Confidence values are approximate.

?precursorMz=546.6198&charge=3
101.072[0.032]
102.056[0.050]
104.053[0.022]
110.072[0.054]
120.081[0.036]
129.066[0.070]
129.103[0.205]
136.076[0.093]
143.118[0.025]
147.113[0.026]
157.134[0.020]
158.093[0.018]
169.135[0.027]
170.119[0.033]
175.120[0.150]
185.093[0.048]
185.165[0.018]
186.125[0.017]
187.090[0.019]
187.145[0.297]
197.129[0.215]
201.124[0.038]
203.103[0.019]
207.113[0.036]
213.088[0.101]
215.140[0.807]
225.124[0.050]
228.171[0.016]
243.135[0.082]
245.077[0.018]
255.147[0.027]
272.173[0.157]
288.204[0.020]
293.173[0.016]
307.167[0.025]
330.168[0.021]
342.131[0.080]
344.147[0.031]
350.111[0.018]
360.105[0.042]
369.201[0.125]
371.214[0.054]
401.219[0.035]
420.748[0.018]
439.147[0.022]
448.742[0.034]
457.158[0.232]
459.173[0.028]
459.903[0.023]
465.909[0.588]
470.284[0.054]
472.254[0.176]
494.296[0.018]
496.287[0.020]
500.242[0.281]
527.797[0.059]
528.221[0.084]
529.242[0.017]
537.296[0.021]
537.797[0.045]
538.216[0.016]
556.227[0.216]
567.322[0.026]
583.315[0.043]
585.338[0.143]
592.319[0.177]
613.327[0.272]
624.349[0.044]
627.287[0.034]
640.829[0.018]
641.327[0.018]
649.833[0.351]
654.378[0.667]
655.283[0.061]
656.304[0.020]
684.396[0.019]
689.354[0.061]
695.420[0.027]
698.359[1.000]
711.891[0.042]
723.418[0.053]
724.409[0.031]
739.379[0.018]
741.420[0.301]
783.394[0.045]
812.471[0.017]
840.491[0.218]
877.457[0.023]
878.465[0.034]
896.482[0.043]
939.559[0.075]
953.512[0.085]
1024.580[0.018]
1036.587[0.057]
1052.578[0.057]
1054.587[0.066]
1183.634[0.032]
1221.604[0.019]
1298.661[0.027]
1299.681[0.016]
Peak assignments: 102.056 (a(1)) | 104.053 (imm(M)) | 110.072 (imm(H)) | 158.093 (y(1)-NH3) | 175.120 (y(1)) | 185.093 (PD-CO internal) | 213.088 (PD internal) | 215.140 (a(2)) | 225.124 (b(2)-H2O) | 228.171 (VK internal) | 243.135 (b(2)) | 245.077 (DE internal) | 307.167 (y(5) 2+) | 342.131 (PDE internal) | 344.147 (EDV internal) | 360.105 (DED internal) | 369.201 (y(3)) | 371.214 (y(6) 2+) | 420.748 (y(7) 2+) | 457.158 (PDED internal) | 459.173 (DEDV internal) | 465.909 (y(12) 3+) | 470.284 (y(8) 2+) | 500.242 (y(4)) | 527.797 (y(9) 2+) | 556.227 (PDEDV internal) | 583.315 (y(10)-H2O 2+) | 592.319 (y(10) 2+) | 613.327 (y(5)) | 640.829 (y(11)-H2O 2+) | 641.327 (y(11)-H2O 2+ isotope) | 649.833 (y(11) 2+) | 689.354 (y(12)-H2O 2+) | 698.359 (y(12) 2+) | 741.420 (y(6)) | 840.491 (y(7)) | 939.559 (y(8)) | 1054.587 (y(9)) | 1183.634 (y(10)) | 1298.661 (y(11))
What it could be:
* EIPDEDVVKIMGHR	0.99
Molecular formula: C70H116N20O23S; Theoretical neutral mass: 1636.8243 Da; Precursor error: +8.1 ppm; Matched intensity: 62%; Species: Methanococcus maripaludis; Observed mass: 1636.838 Da

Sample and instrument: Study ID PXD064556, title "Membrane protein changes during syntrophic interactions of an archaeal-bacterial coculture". Organisms in this study: Nitratidesulfovibrio vulgaris str. Hildenborough and Methanococcus maripaludis S2. Sample details: material: whole cells; medium: CCMA medium, anaerobic, 37 °C; time: stationary phase. The protein sample was treated with trypsin for digestion. MS instrument: Orbitrap Exploris 480 | fragmentation: HCD.